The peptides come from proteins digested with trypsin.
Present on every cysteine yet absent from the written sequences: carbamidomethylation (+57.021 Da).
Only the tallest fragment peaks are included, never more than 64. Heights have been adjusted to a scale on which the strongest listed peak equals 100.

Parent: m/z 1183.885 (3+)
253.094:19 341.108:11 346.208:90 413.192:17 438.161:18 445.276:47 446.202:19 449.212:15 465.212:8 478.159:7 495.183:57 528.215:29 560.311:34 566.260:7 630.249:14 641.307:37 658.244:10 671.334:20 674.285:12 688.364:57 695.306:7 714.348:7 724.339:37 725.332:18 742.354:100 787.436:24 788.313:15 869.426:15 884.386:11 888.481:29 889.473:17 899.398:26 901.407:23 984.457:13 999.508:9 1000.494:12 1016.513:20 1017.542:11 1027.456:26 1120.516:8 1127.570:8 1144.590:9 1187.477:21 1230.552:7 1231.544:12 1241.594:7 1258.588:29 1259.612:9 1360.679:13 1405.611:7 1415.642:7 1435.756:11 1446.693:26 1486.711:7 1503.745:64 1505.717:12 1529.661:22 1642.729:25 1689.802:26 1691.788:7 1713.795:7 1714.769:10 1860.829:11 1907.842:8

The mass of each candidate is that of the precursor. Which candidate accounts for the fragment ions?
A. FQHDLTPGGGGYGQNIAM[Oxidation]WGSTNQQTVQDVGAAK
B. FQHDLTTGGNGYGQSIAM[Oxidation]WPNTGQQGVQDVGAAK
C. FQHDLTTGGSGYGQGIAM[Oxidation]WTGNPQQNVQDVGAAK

Answer A: FQHDLTPGGGGYGQNIAM[Oxidation]WGSTNQQTVQDVGAAK.

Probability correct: 0.99
Ions assigned:
| m/z | ion |
|---|---|
| 742.354 | b6 |
| 346.208 | y4 |
| 1503.745 | y15 |
| 688.364 | y7 |
| 445.276 | y5 |
| 724.339 | b6-H2O |
| 641.307 | b5 |
| 560.311 | y6 |
| 528.215 | b4 |
| 888.481 | y9 |
| 1689.802 | y16 |
| 1446.693 | y14 |
| 1642.729 | b16 |
| 787.436 | y8 |
| 1529.661 | b15 |
| 671.334 | y7-NH3 |
| 253.094 | int HD |
| 725.332 | b6-NH3 |
| 413.192 | b3 |
| 1860.829 | b18 |
| 999.508 | y10-NH3 |
| 1144.590 | y11 |
| 1127.570 | y11-NH3 |
| 1713.795 | b17 |
| 1230.552 | b12 |
| 1486.711 | y15-NH3 |
| 1415.642 | b14 |
| 1241.594 | y12-NH3 |